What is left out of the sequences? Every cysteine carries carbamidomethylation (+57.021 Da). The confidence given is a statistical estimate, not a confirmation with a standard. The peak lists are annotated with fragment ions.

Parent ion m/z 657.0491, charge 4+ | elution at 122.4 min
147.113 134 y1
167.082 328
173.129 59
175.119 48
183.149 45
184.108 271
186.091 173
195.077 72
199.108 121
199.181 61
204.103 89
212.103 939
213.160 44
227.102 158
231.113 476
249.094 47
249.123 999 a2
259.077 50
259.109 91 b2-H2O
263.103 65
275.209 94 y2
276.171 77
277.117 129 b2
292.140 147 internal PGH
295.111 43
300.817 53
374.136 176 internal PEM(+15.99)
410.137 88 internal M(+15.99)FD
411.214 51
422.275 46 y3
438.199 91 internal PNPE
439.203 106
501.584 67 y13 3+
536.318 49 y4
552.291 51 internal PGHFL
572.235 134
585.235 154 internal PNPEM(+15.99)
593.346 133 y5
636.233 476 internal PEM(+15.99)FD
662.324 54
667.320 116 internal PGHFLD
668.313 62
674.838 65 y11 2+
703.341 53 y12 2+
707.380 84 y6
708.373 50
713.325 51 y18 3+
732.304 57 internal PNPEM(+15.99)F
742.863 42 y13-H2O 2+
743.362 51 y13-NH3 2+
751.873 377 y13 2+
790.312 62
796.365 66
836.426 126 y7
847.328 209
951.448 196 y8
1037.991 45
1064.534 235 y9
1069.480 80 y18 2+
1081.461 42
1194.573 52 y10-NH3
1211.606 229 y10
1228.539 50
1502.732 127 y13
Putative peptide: EFPNPEM(+15.99)FDPGHFLDENGNFKK
Reliability: confident, 99%
Mods: oxidation on M7 | Theoretical neutral mass: 2624.1642 Da | Mass error: +1.2 ppm | Explained intensity: 54% | Precursor neutral mass: 2624.167 Da | Order not shown by the fragments: E1-F2, P3-N4, P5-D9

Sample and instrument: Source species: Rattus norvegicus. Enzymatic digestion was performed using trypsin. Which instrument and fragmentation? Q Exactive and HCD.